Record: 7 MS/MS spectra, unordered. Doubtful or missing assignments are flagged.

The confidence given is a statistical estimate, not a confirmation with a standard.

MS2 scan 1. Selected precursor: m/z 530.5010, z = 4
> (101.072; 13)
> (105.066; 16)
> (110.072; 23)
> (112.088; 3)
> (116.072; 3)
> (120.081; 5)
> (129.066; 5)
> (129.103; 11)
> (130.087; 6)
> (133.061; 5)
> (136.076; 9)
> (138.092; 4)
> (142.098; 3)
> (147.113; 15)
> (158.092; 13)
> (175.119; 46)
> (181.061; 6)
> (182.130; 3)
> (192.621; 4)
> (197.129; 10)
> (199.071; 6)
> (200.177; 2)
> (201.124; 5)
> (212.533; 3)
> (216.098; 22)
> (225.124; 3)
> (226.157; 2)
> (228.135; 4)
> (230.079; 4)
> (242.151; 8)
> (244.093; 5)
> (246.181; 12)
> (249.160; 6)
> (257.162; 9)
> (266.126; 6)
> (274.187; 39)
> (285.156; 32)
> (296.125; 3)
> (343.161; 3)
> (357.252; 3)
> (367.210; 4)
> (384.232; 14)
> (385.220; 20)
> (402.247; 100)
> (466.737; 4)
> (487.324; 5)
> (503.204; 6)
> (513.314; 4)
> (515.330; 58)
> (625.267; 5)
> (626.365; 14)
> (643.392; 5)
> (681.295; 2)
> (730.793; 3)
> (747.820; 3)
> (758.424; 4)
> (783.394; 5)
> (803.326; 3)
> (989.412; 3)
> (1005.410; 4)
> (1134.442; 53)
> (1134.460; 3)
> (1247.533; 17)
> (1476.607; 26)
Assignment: SQE[Methyl]EHNHEELNDQLQVR - long shot, 35%; SQEE[Methyl]HNHEELNDQLQVR - long shot, 35%; SQEEHNHE[Methyl]ELNDQLQVR - long shot, 20%; none of these - long shot, 10%
Source protein: Lysine--tRNA ligase (lysS, P37477)
Matched peaks (first sequence): y1+ at 175.119, y2+ at 274.187, y3+ at 402.247, y4+ at 515.330, y5+ at 643.392, y6+ at 758.424, b2+ at 216.098, b5+ at 625.267, b8+ at 1005.410, b8++ at 503.204, b9+ at 1134.442, b10+ at 1247.533, b11++ at 681.295, b12+ at 1476.607, y1-NH3+ at 158.092, y2-NH3+ at 257.162, y3-NH3+ at 385.220, y5-NH3+ at 626.365, b2-NH3+ at 199.071, internal LN at 228.135, internal ND at 230.079, internal QL at 242.151, internal DQ at 244.093, internal LND at 343.161, immonium Q at 101.072, immonium H at 110.072, immonium R-NH3 at 112.088

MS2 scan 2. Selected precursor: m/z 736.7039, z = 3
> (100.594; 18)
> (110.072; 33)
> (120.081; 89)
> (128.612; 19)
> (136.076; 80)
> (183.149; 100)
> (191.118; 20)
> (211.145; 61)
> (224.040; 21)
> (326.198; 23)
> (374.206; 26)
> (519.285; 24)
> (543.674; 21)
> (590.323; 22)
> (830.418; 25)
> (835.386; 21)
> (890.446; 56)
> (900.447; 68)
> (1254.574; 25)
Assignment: PLYYTTINDQVYFASERK - very likely, 90%
Error: -0.0 ppm
Bond coverage: 5 of 17
Source protein: Asparagine synthetase [glutamine-hydrolyzing] 1 (asnB, P54420)
Matched peaks: y4+ at 519.285, y5+ at 590.323, y7+ at 900.447, b2+ at 211.145, b3+ at 374.206, a2+ at 183.149, immonium F at 120.081, immonium Y at 136.076

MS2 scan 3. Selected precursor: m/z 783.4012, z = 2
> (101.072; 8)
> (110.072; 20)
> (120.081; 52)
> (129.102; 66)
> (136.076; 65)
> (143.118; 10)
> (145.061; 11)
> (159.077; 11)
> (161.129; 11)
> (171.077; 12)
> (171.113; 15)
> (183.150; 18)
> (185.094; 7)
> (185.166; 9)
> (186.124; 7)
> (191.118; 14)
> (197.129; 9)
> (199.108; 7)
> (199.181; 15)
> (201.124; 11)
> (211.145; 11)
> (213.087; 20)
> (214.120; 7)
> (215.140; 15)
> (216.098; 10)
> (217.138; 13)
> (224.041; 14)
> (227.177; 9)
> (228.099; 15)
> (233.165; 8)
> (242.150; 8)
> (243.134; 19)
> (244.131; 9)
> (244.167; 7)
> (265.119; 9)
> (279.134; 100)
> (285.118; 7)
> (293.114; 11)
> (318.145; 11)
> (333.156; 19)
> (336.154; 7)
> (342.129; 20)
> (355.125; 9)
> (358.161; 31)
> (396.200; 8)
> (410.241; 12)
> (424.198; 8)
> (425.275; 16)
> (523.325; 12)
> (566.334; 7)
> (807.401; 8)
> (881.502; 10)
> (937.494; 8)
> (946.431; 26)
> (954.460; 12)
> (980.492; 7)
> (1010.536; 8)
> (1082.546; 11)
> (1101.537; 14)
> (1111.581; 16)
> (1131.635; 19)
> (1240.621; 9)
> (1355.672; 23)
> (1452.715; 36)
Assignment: LPDETEYLE[Methyl]LTTK - toss-up, 50%; LPDETEYLELTTK[Methyl] - long shot, 15%; none of these - long shot, 35%
Matched peaks (first sequence): y7+ at 881.502, y8+ at 1010.536, y9+ at 1111.581, y10+ at 1240.621, y11+ at 1355.672, y12+ at 1452.715, b2+ at 211.145, y1-H2O+ at 129.102, a2+ at 183.150, immonium Y at 136.076

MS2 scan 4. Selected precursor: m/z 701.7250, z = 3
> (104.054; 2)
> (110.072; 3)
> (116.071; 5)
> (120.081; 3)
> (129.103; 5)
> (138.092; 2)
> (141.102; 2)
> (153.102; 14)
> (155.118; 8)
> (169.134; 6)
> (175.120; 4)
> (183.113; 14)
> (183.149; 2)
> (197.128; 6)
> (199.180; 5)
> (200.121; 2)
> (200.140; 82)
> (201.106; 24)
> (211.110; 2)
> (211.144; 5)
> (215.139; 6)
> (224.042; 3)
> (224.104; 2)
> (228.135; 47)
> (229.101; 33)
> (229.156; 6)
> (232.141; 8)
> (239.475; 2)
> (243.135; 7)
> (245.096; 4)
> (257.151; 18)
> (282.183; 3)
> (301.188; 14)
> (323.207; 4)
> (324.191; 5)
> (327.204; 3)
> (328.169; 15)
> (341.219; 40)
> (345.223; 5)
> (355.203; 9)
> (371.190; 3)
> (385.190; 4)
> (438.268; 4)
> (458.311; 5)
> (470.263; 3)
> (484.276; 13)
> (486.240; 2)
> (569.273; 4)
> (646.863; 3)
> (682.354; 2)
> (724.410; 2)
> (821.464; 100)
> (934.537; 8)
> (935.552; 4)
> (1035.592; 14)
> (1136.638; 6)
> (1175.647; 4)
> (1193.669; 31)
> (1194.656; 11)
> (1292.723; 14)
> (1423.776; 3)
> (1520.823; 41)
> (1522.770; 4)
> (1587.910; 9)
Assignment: none found

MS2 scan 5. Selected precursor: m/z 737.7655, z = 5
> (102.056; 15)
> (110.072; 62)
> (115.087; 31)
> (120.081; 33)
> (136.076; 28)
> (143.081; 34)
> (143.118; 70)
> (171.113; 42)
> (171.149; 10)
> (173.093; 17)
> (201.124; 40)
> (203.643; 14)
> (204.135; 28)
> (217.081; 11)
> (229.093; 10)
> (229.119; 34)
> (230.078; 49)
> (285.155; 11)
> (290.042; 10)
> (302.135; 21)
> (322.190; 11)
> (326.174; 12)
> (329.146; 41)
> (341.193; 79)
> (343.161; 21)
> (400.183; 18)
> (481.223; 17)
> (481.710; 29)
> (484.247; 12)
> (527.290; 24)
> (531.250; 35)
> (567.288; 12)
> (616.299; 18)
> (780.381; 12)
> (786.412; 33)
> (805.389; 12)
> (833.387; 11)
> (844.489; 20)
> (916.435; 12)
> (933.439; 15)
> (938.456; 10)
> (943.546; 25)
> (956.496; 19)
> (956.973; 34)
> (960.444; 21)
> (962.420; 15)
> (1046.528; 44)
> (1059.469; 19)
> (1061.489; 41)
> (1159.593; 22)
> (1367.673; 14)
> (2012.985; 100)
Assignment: AALNNPEVEVVAVNDLTDANMLAHLLQYDSVHGK with an aluminium ion in place of three protons (+23.958 Da); the site is not settled - toss-up, 40%; none of these - toss-up, 60%
Matched peaks: y2+ at 204.135, y3+ at 341.193, y5+ at 527.290, y7+ at 805.389, y8+ at 933.439, y9+ at 1046.528, y10+ at 1159.593, y18+ at 2012.985, b2+ at 143.081, b5+ at 484.247, b8+ at 833.387, b9+ at 962.420, b10+ at 1061.489, b26-H2O++ at 1367.673, a2+ at 115.087, internal VA-CO at 143.118, internal VA at 171.113, internal VE-CO at 201.124, internal TD at 217.081, internal NN at 229.093, internal VE at 229.119, internal ND at 230.078, internal AVN at 285.155, internal DSV at 302.135, internal LAH at 322.190, internal VND at 329.146, internal NDL at 343.161, internal AVND at 400.183, immonium E at 102.056, immonium H at 110.072, immonium Y at 136.076

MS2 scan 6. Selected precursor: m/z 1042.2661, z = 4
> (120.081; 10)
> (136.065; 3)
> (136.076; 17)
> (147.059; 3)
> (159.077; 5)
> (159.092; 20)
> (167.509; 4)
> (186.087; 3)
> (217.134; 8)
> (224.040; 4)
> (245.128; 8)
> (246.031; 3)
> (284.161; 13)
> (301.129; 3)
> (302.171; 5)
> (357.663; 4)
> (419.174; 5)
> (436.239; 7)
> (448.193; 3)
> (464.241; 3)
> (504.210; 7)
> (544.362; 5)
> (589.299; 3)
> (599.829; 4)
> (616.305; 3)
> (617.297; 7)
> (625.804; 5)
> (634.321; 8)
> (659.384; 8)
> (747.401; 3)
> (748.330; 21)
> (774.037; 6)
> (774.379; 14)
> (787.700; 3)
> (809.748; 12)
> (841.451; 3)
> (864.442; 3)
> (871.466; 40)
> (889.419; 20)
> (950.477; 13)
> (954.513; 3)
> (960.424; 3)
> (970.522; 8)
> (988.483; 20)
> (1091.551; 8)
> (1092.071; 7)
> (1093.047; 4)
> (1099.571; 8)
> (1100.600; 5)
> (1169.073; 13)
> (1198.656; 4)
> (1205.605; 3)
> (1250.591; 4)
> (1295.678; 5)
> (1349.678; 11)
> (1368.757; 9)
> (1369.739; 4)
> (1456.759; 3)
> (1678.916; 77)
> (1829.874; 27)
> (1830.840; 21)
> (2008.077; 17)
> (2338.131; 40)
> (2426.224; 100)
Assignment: STLFNAITQAGAESANYPFC[+71.0371]TIDPNVGIVEVPDDRLQK selected as M+1 - likely, 65%; STLFNAITQAGAESAN[+0.9840]YPFC[+71.0371]TIDPNVGIVEVPDDRLQK - long shot, 20%; STLFNAITQ[+0.9840]AGAESANYPFC[+71.0371]TIDPNVGIVEVPDDRLQK - long shot, 5%
Source protein: Ribosome-binding ATPase YchF (ychF, P37518)
Matched peaks (first sequence): y4+ at 544.362, y5+ at 659.384, y7+ at 871.466, y7++ at 436.239, y8+ at 970.522, y9+ at 1099.571, y10+ at 1198.656, y10++ at 599.829, y12+ at 1368.757, y15+ at 1678.916, y18+ at 2008.077, y19++ at 1091.551, y21+ at 2426.224, b3+ at 302.171, b6+ at 634.321, b7+ at 747.401, b3-H2O+ at 284.161, b6-H2O+ at 616.305, b6-NH3+ at 617.297, internal SA at 159.077, internal NA at 186.087, internal PF-CO at 217.134, internal PF at 245.128, internal PFC[+71.0371] at 419.174, internal C[+71.0371]TID at 504.210, internal PFC[+71.0371]TID at 748.330, immonium F at 120.081, immonium Y at 136.076

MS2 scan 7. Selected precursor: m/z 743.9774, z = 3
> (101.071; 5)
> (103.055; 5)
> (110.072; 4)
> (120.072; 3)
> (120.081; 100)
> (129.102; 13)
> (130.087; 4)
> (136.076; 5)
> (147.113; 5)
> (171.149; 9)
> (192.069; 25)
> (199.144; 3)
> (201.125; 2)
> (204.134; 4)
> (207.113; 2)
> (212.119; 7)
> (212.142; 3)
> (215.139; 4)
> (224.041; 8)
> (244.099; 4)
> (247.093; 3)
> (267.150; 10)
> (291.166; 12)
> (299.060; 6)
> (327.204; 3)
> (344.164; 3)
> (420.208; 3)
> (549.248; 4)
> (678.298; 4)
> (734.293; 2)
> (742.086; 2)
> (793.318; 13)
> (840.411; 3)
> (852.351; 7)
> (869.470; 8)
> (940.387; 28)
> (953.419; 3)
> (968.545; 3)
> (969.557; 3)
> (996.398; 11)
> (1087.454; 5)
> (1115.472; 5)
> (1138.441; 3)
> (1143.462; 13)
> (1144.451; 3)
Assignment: TNDRYSN[Deamidated]GSFFFDEEESGK - very likely, 90%; TN[Deamidated]DRYSNGSFFFDEEESGK - long shot, 10%
Error: -1.4 ppm
Bond coverage: 11 of 18
Source protein: DNA topoisomerase 4 subunit A (parC, Q45066)
Matched peaks (first sequence): y1+ at 147.113, y2+ at 204.134, y3+ at 291.166, y4+ at 420.208, y5+ at 549.248, y6+ at 678.298, y7+ at 793.318, y8+ at 940.387, y9+ at 1087.454, b7+ at 852.351, b9+ at 996.398, b10+ at 1143.462, y1-H2O+ at 129.102, y1-NH3+ at 130.087, a10+ at 1115.472, immonium F at 120.081, immonium Y at 136.076

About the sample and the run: Species of origin: Bacillus subtilis subsp. subtilis str. 168. Digestion protease: trypsin. Mass spectrometer used: Q Exactive.